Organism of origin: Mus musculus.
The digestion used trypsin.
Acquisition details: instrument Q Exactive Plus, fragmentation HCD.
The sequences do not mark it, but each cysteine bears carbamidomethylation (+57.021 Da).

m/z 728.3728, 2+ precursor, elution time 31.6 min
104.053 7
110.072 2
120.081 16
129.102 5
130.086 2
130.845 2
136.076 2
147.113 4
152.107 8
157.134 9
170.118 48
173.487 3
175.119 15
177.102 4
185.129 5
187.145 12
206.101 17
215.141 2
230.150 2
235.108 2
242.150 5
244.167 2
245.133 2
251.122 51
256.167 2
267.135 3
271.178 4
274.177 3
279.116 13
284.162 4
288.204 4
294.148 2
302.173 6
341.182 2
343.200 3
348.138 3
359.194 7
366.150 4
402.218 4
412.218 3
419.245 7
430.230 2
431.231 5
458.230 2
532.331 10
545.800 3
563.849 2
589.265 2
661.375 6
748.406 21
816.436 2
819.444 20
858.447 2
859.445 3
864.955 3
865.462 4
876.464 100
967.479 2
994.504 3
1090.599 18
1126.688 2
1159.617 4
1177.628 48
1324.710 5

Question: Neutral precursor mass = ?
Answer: 1454.731 Da, calculated as (m/z − 1.00728) × 2.

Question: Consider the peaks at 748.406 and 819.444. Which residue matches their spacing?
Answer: The gap is 71.038, which matches alanine (A), residue mass 71.037.

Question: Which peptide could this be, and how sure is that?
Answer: MFSK[+86.0368]GASEIMLR
Confidence in the match: 90%

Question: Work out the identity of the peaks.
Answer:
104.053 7 imm. M
110.072 2 unknown
120.081 16 imm. F
129.102 5 unknown
130.086 2 unknown
130.845 2 unknown
136.076 2 unknown
147.113 4 unknown
152.107 8 unknown
157.134 9 unknown
170.118 48 unknown
173.487 3 unknown
175.119 15 y(1)+
177.102 4 unknown
185.129 5 unknown
187.145 12 unknown
206.101 17 unknown
215.141 2 unknown
230.150 2 unknown
235.108 2 int FS
242.150 5 unknown
244.167 2 unknown
245.133 2 int IM
251.122 51 a(2)+
256.167 2 unknown
267.135 3 unknown
271.178 4 y(2)-NH3+
274.177 3 int SK[+86.0368]-CO
279.116 13 b(2)+
284.162 4 int SK[+86.0368]-H2O
288.204 4 y(2)+
294.148 2 unknown
302.173 6 int SK[+86.0368]
341.182 2 int SK[+86.0368]G-H2O
343.200 3 int K[+86.0368]GA
348.138 3 b(3)-H2O+
359.194 7 int SK[+86.0368]G
366.150 4 b(3)+
402.218 4 y(3)-NH3+
412.218 3 unknown
419.245 7 y(3)+
430.230 2 int SK[+86.0368]GA
431.231 5 unknown
458.230 2 unknown
532.331 10 y(4)+
545.800 3 y(9)++
563.849 2 unknown
589.265 2 unknown
661.375 6 y(5)+
748.406 21 y(6)+
816.436 2 unknown
819.444 20 y(7)+
858.447 2 y(8)-H2O+
859.445 3 y(8)-NH3+
864.955 3 unknown
865.462 4 unknown
876.464 100 y(8)+
967.479 2 unknown
994.504 3 unknown
1090.599 18 y(9)+
1126.688 2 unknown
1159.617 4 y(10)-H2O+
1177.628 48 y(10)+
1324.710 5 y(11)+

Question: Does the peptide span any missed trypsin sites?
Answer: There are none.